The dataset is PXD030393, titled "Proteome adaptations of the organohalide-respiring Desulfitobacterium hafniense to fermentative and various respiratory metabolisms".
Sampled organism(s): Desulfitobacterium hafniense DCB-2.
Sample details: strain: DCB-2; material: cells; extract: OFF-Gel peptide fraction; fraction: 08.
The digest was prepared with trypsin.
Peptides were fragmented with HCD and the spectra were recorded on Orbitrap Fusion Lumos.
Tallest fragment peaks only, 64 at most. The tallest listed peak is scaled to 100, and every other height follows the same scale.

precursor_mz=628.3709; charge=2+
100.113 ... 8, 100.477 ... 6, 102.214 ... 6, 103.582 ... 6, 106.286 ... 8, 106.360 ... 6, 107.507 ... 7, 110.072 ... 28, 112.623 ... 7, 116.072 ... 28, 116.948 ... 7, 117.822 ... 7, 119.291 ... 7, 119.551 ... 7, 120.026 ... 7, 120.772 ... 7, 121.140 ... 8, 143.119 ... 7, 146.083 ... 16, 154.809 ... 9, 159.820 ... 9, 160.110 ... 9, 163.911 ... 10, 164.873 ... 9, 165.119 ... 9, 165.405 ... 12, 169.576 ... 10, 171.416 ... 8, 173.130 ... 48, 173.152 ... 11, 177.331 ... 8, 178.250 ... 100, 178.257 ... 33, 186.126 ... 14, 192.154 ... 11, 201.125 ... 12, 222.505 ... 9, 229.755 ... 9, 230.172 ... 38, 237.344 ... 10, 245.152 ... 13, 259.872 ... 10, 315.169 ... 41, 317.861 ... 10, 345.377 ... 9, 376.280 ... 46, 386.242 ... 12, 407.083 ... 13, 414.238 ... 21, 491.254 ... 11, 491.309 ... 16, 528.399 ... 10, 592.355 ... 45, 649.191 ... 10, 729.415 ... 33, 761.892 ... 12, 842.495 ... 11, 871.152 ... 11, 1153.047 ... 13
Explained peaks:
* 376.280 = y1
* 491.309 = y2
* 592.355 = y3
* 729.415 = y4
* 842.495 = y5
* 201.125 = b2
* 315.169 = b3
* 414.238 = b4
* 173.130 = a2
* 386.242 = a4
* 110.072 = Imm-H
* 230.172 = whole tag
Proposed sequence: SINVLHTDK[TMT6plex], probability 99%
Elemental formula: C52[13C]4H95N14[15N]O17; Monoisotopic mass: 1254.7135 Da; Matched intensity: 38%; Cleavages seen: 7 of 8; From protein: Endoribonuclease L-PSP (Dhaf_1323, B8G261); Position in protein: 2-10; Precursor neutral mass: 1254.727 Da; Stretches of unproven order: S1-I2